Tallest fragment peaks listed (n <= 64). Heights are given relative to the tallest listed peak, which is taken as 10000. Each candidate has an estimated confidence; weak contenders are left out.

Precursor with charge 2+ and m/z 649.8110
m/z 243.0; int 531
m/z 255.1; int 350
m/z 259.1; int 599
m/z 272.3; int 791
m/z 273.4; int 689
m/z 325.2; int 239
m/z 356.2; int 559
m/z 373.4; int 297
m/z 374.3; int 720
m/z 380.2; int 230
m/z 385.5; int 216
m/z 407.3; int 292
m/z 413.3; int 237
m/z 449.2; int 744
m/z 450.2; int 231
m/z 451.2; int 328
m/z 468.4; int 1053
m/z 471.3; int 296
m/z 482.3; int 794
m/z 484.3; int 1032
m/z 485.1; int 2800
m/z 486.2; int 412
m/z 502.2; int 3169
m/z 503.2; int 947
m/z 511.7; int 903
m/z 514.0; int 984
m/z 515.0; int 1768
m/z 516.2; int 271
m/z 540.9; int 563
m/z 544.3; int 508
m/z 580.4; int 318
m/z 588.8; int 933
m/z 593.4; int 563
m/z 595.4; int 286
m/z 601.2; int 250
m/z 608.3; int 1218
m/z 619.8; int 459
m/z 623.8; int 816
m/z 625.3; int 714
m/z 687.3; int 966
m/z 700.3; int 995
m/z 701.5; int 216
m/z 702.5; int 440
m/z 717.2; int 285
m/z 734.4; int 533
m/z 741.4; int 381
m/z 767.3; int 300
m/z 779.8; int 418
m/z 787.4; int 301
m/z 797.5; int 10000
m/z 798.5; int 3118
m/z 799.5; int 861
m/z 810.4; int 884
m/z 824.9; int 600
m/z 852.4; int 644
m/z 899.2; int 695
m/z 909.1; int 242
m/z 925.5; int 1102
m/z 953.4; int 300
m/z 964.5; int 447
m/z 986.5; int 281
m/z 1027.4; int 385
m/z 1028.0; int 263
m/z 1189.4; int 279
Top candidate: DSGNQPPAM(+15.99)LPR
Confidence: 0.99
Monoisotopic mass: 1297.6085 Da; Matched intensity: 51%; Bond coverage: 6 of 11; Precursor neutral mass: 1297.607 Da; Order not shown by the fragments: D1-N4, P7-A8, P11-R12
Interpreted peaks:
ion	m/z
y2 +PR	272.3
y3 +L	385.5
y6 +PAM(+15.99)	700.3
y7 +P	797.5
y8 +Q	925.5
b4	374.3
b5 +Q	502.2
b8 +PPA	767.3
b10 +M(+15.99)L	1027.4
y2-NH3	255.1
b4-H2O	356.2
b5-H2O	484.3
b5-NH3	485.1
b5-NH3 isotope	486.2
b5 isotope	503.2
y7 isotope	798.5

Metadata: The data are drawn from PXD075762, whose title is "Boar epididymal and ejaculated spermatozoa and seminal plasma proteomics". Taxonomy: Sus scrofa domesticus. Conditions of this sample: strain: Pietrain; material: epididymal spermatozoa; health: mature fertile; fraction: gel band 20; extract: SDS extraction, SDS-PAGE in-gel tryptic digest. Proteolytic enzyme: trypsin. Note that the data were acquired on LTQ Orbitrap Velos with CID fragmentation. Fragments were measured at unit resolution, so match them within 0.5 m/z.